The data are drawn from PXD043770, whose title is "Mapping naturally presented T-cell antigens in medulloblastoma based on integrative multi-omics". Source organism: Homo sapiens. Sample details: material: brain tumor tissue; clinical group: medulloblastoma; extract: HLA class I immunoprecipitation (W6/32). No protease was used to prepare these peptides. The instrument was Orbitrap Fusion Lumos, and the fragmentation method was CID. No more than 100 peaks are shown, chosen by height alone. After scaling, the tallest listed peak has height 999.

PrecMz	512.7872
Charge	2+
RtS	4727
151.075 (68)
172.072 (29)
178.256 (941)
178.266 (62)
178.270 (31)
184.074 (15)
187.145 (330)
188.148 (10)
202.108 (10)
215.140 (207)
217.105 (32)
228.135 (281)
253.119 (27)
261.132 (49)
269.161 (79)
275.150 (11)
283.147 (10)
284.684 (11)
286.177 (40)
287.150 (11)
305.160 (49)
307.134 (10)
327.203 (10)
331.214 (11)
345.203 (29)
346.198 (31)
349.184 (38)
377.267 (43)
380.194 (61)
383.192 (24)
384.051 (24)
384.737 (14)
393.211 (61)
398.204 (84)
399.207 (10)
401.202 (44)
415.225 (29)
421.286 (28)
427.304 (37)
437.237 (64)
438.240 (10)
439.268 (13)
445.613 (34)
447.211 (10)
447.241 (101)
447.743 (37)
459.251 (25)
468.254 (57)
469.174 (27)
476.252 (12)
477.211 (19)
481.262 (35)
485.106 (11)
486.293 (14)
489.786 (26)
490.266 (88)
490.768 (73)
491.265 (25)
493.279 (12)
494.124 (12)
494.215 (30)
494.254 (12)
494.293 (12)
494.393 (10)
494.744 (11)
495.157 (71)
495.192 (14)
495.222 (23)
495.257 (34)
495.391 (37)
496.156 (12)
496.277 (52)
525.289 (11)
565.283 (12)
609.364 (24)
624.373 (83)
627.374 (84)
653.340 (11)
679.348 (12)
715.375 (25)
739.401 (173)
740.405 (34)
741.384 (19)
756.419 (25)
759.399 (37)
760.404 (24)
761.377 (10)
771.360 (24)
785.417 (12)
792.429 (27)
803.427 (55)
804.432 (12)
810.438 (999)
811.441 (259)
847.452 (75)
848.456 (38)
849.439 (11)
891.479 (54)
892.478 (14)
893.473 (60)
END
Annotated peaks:
187.145 → a2
188.148 → a2 13C
215.140 → b2
269.161 → y2
286.177 → b3
380.194 → y3-H2O
383.192 → b4-H2O
398.204 → y3
399.207 → y3 13C
401.202 → b4
447.241 → b8^2+
447.743 → b8^2+ 13C
493.279 → y4-H2O
496.277 → b5-H2O
609.364 → b6-H2O
624.373 → y5
627.374 → b6
739.401 → y6
740.405 → y6 13C
756.419 → b7
792.429 → y7-H2O
810.438 → y7
811.441 → y7 13C
893.473 → b8
Candidate: TLADLIEHI
Match probability: 99%
Calculated monoisotopic mass: 1023.5601 Da; Share of listed intensity explained: 47%; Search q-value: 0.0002; Protein match: Juxtaposed with another zinc finger protein 1 (JAZF1, Q86VZ6); Organism: Homo sapiens; Stretches of unproven order: T1-L2